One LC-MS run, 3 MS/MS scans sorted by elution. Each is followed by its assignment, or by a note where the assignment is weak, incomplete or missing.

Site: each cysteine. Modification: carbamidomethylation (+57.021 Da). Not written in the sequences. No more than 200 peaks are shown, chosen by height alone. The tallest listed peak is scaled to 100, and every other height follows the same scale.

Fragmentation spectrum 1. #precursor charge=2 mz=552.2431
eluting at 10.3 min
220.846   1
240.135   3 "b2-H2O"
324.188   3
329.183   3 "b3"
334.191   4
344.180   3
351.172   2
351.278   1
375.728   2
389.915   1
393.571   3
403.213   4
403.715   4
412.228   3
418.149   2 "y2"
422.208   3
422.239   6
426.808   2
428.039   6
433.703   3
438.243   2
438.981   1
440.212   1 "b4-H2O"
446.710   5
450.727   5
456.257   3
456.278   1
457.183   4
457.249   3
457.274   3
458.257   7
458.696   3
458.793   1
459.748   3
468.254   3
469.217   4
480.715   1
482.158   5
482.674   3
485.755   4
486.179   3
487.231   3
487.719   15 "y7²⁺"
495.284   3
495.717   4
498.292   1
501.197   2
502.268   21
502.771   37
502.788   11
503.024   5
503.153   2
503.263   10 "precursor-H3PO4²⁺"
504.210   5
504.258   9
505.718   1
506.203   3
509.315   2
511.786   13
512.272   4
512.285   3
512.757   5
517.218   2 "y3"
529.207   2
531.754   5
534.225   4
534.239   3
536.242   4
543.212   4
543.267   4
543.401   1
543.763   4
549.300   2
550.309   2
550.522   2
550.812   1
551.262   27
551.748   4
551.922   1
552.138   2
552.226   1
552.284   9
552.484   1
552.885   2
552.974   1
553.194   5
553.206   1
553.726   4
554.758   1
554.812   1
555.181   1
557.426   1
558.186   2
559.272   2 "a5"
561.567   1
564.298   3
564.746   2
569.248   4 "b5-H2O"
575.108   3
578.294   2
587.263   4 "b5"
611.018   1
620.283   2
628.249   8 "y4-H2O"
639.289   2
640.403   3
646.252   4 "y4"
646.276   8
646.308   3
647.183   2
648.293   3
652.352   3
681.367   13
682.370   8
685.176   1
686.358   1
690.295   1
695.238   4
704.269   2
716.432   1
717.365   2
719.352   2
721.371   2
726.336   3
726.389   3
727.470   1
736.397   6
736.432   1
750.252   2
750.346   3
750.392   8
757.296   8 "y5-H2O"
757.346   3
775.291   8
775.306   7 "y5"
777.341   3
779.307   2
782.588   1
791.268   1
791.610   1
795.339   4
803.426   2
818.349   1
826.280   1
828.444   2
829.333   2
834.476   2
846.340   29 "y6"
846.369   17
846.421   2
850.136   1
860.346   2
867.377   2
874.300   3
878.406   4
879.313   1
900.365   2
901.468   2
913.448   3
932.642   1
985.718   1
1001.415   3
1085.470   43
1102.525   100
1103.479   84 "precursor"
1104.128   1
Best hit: EKAEEVY(ph)R
Certainty: 0.90
Intensity explained: 22%
Residues the ladder does not order: Y7-R8

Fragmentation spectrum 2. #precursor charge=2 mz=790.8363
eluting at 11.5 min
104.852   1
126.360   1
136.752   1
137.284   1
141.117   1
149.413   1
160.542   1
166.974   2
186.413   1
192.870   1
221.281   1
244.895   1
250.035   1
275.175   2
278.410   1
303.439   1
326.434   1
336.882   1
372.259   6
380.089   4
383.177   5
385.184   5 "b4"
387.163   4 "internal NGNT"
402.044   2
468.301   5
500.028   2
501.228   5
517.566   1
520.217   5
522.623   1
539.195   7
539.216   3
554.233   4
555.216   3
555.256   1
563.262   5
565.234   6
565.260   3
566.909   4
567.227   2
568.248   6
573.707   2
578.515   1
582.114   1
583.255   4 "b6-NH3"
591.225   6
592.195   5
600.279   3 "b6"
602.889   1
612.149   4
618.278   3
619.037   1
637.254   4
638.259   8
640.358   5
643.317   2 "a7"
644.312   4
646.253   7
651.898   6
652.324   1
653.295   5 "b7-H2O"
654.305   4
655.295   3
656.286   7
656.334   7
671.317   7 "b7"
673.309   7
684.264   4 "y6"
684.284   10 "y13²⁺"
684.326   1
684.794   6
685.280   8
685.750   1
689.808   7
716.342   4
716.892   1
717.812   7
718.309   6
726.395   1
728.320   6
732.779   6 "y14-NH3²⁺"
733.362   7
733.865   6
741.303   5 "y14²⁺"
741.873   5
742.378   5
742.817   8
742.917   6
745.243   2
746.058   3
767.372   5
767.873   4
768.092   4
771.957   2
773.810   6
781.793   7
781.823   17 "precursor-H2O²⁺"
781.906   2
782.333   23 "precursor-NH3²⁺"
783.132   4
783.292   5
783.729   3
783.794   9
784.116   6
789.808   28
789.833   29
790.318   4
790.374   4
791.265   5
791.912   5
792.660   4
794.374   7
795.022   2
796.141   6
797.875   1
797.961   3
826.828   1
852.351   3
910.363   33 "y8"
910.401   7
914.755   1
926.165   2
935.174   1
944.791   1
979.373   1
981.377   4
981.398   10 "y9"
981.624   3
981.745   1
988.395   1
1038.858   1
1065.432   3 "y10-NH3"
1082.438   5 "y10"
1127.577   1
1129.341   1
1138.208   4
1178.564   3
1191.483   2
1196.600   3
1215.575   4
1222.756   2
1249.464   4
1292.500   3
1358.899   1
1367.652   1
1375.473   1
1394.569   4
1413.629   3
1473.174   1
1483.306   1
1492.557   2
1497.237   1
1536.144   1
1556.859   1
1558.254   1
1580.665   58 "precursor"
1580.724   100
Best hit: VNNGNTAPEDSS(ph)PAK
Certainty: 0.75
Runners-up: VNNGNTAPEDS(ph)SPAK 0.25
Localization is not certain.

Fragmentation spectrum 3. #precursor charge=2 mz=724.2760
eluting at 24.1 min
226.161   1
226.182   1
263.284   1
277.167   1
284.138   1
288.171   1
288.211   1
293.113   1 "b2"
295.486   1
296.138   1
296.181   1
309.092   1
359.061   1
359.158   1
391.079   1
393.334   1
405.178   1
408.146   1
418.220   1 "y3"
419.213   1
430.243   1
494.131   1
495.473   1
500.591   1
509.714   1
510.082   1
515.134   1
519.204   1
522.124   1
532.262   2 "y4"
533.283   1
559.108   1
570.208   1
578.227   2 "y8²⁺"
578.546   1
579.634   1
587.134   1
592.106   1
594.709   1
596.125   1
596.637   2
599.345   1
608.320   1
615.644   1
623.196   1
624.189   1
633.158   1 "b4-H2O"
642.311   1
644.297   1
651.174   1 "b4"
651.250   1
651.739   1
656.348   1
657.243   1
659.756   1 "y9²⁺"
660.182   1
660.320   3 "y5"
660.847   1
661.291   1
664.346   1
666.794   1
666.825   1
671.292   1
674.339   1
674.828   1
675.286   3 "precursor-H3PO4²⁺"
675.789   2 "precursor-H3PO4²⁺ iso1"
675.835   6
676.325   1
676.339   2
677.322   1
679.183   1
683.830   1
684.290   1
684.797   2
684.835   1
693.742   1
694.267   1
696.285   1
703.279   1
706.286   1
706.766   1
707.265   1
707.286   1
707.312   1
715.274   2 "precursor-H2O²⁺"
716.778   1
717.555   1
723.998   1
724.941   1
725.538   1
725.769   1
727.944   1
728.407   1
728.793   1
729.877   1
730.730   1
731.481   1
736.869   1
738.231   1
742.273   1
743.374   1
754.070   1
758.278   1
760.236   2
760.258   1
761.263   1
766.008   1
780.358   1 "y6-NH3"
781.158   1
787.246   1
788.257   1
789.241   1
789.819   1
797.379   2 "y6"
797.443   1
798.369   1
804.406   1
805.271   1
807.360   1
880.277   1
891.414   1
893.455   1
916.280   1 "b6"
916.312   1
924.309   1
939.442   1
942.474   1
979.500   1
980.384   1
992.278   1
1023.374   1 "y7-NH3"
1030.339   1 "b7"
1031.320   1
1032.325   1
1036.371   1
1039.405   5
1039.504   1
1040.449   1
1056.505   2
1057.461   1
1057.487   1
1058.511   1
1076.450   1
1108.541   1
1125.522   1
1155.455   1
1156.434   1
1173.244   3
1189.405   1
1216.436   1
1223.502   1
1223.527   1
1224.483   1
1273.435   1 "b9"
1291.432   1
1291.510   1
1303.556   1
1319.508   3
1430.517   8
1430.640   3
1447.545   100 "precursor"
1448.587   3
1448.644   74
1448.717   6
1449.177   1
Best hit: (ac)-SYDY(ph)HQNWGR
Certainty: 0.90
Intensity explained: 39%
Residues the ladder does not order: D3-Y4, W8-G9

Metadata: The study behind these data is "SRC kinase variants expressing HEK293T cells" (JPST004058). Material from Homo sapiens was analysed. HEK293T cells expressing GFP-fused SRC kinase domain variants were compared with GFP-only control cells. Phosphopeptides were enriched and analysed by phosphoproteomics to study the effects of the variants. Protease for the digest: trypsin.